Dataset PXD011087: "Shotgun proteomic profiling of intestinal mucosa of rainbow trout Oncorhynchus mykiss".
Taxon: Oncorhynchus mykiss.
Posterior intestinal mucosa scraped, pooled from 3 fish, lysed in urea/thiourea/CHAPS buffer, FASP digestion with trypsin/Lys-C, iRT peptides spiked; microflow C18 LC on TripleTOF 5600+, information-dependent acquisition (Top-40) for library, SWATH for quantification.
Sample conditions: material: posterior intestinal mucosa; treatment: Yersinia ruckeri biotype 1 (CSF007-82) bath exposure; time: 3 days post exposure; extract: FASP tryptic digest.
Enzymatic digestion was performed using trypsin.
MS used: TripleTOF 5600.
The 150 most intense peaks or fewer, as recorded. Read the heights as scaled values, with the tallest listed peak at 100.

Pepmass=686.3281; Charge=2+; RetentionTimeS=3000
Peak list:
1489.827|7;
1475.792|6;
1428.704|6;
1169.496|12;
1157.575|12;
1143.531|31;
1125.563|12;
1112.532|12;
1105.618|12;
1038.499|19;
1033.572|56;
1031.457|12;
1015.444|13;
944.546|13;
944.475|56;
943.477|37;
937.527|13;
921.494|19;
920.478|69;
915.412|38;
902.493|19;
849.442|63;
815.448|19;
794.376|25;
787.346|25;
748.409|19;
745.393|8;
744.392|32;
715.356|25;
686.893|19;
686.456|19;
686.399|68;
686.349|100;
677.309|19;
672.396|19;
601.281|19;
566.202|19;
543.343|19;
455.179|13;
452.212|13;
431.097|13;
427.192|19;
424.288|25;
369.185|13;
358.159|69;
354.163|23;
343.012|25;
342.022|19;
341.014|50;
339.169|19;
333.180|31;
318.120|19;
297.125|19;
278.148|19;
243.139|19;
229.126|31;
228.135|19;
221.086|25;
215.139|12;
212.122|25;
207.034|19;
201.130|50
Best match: DLEVQWMHGEK
Confidence: 90%
PTMs: none
Chemical formula: C60H90N16O19S
Mass error: +9.3 ppm
Matched intensity: 15%
Taxon: Oncorhynchus mykiss
Order not fixed by the main ion series: D1-L2, M7-H8, G9-K11
Peak assignments:
333.180,y3
601.281,y5
787.346,y6
915.412,y7
1143.531,y9
358.159,b3
677.309,precursor-H2O++